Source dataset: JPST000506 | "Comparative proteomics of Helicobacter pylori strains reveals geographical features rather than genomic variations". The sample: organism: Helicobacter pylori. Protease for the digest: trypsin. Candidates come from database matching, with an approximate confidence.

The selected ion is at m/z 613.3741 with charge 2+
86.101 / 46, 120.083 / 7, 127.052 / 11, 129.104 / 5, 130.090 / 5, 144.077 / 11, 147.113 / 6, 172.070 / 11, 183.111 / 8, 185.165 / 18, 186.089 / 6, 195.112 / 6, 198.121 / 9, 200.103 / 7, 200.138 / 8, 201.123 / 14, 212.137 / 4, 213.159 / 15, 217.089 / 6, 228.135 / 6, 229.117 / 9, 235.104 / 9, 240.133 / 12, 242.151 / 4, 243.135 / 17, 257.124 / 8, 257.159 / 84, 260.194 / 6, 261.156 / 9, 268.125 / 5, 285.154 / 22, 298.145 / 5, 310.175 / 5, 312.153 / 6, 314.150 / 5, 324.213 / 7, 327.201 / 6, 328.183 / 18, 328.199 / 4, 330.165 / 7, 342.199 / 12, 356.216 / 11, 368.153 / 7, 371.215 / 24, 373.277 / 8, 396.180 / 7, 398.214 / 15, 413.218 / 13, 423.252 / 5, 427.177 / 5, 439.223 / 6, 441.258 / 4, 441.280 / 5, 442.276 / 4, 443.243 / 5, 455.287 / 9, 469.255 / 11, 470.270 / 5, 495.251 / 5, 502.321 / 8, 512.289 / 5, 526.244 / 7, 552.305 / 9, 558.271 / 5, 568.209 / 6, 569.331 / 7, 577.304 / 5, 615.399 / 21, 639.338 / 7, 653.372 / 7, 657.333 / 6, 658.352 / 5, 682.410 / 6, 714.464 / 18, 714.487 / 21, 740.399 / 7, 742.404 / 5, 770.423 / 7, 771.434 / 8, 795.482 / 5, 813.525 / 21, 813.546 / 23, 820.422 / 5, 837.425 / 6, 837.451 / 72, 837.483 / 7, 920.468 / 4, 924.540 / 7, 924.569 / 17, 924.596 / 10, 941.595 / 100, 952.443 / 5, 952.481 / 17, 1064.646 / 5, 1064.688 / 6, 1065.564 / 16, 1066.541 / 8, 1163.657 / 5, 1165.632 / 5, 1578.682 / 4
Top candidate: [Carbamidomethyl]-NIQVVLELLK
Estimated probability: 0.75
Competing matches: none found
Explained peaks:
- y8, 941.595
- a2, 257.159
- y7, 813.546
- b2, 285.154
- y5, 615.399
- y6, 714.487
- y8-NH3, 924.569
- b3, 413.218
- internal VLE, 342.199
- internal LEL, 356.216
- a1, 144.077
- b1, 172.070
- internal VLEL, 455.287
- y3, 373.277
- y4, 502.321
- b3-NH3, 396.180
- y1, 147.113
- y2, 260.194
- internal QVV, 327.201
- b4, 512.289
- b2-NH3, 268.125
- b4-NH3, 495.251